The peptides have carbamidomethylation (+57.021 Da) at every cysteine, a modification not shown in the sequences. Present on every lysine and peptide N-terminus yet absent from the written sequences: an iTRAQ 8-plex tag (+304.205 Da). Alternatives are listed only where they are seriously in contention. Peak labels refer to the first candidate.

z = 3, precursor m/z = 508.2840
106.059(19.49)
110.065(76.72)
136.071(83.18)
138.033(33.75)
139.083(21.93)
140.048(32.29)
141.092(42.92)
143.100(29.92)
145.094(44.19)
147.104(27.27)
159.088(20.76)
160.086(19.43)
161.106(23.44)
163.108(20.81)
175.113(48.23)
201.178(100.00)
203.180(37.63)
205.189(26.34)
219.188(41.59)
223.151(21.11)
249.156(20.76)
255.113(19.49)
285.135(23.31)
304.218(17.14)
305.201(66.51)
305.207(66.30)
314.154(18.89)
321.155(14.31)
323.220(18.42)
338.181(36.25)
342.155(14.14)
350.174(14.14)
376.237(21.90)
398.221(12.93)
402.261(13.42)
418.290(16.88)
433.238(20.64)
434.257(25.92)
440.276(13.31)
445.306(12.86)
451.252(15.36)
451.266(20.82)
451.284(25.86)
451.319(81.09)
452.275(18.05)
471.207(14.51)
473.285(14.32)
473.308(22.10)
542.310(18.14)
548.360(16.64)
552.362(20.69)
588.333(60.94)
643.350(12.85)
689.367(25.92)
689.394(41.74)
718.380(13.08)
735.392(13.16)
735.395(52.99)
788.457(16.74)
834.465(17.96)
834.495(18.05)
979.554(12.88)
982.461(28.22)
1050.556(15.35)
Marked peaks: 321.155 [y2-NH3], 338.181 [y2], 402.261 [b1], 445.306 [a2], 451.266 [y3], 473.308 [b2], 588.333 [y4], 689.367 [b4], 718.380 [y5-NH3], 735.395 [y5], 788.457 [b5], 834.465 [y6], 1050.556 [y8]
Suggested sequence: PASEVFHLYR (confidence 0.99)
PTMs: only the fixed ones; Molecular formula: C64[13C]7H107N18[15N]O18; Bonds covered: 7 of 9; Neutral mass: 1521.830 Da; Order not shown by the fragments: S3-E4, Y9-R10

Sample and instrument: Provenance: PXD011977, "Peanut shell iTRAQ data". Sample source (organism): Arachis hypogaea. Sample details: run type: fraction series; material: shell; extract: high-pH reversed-phase peptide fraction; itraq channels: mixed treatment conditions. The proteins had been digested by trypsin. The mass spectrometer used for acquisition was TripleTOF 5600.